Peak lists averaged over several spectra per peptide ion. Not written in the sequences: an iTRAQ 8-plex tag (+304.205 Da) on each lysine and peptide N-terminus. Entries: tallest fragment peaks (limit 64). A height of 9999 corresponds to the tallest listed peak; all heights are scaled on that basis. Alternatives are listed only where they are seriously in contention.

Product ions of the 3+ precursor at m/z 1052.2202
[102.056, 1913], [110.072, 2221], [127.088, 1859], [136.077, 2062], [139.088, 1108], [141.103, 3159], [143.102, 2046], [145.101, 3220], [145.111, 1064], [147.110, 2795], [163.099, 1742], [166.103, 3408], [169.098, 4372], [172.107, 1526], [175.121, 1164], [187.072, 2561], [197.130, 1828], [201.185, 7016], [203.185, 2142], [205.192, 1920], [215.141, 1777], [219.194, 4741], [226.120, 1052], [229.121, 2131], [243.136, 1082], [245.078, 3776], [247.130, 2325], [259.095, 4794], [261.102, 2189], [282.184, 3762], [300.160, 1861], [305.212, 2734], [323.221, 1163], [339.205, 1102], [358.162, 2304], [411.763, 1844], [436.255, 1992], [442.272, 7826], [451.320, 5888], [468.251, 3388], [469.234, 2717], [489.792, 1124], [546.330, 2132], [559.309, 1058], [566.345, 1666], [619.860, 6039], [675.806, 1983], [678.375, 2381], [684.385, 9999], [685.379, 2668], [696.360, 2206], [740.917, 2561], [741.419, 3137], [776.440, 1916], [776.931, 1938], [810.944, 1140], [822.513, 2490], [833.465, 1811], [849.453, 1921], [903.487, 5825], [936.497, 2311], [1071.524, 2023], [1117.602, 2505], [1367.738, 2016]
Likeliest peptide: HPLAVSSLEELANGTFLPAIGEIDELD
Posterior probability: 90%
Chemical formula: C134[13C]7H224N33[15N]O47 | Calculated mass: 3153.6388 Da | Bond coverage: 9 of 26 | Protein: 2-oxoglutarate dehydrogenase E1 component (sucA, P0AFG3) | Protein positions: 784-810 | Species: Escherichia coli | Order not shown by the fragments: P2-V5, S6-E9, G14-L17, P18-E25, L26-D27
Peak annotations: 102.06 immonium E, 110.07 immonium H, 229.12 y2-H2O, 247.13 y2, 282.18 int. PLA, 300.16 int. IGE, 305.21 tag ion, 339.21 int. PAIG, 358.16 y3-H2O, 411.76 b5 2+, 442.27 b1, 468.25 int. PAIGE, 489.79 b7-H2O 2+, 546.33 b8-H2O 2+, 619.86 b9 2+, 684.39 b10 2+, 740.92 b11 2+, 741.42 b11 2+ 13C, 776.44 b12 2+, 776.93 b12 2+ 13C, 822.51 b5, 833.47 b13 2+, 903.49 b15-H2O 2+, 1071.52 y10, 1117.60 b19-H2O 2+, 1367.74 b10

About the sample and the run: Taxon: Escherichia coli. Fragmentation = HCD.